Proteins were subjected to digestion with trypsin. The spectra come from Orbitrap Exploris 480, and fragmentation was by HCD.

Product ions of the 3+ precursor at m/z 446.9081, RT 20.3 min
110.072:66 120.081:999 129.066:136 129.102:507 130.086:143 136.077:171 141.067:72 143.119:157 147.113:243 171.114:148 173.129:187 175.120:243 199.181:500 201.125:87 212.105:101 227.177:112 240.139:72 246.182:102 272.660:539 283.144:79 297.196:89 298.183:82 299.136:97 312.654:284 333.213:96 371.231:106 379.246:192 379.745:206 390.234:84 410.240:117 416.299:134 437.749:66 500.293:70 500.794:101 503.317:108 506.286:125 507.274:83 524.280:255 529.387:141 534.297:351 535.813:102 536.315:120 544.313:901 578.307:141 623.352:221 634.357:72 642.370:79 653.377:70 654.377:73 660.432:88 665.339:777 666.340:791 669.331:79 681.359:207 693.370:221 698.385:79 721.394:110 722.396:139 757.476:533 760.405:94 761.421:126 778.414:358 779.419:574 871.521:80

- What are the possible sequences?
  KLEYFNPGGSVK (firm)

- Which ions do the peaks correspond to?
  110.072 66 ?
120.081 999 imm(F)
129.066 136 ?
129.102 507 y1-H2O
130.086 143 y1-NH3
136.077 171 imm(Y)
141.067 72 ?
143.119 157 ?
147.113 243 y1
171.114 148 ?
173.129 187 ?
175.120 243 ?
199.181 500 ?
201.125 87 ?
212.105 101 int PGG
227.177 112 ?
240.139 72 ?
246.182 102 y2
272.660 539 y6(2+)
283.144 79 ?
297.196 89 ?
298.183 82 ?
299.136 97 int PGGS
312.654 284 ?
333.213 96 y3
371.231 106 b3
379.246 192 ?
379.745 206 ?
390.234 84 y4
410.240 117 ?
416.299 134 ?
437.749 66 ?
500.293 70 ?
500.794 101 ?
503.317 108 ?
506.286 125 ?
507.274 83 ?
524.280 255 ?
529.387 141 ?
534.297 351 b4
535.813 102 ?
536.315 120 ?
544.313 901 y6
578.307 141 ?
623.352 221 ?
634.357 72 ?
642.370 79 ?
653.377 70 ?
654.377 73 ?
660.432 88 ?
665.339 777 ?
666.340 791 ?
669.331 79 ?
681.359 207 b5
693.370 221 ?
698.385 79 ?
721.394 110 ?
722.396 139 ?
757.476 533 ?
760.405 94 ?
761.421 126 ?
778.414 358 ?
779.419 574 ?
871.521 80 ?

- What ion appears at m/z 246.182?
  The peak at m/z 246.182 belongs to y2, i.e. the last 2 residues (VK), charge 1+.

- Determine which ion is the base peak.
  The peak at m/z 120.081 belongs to imm(F), i.e. the immonium ion of phenylalanine.

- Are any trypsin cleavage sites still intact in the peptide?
  1: after K1.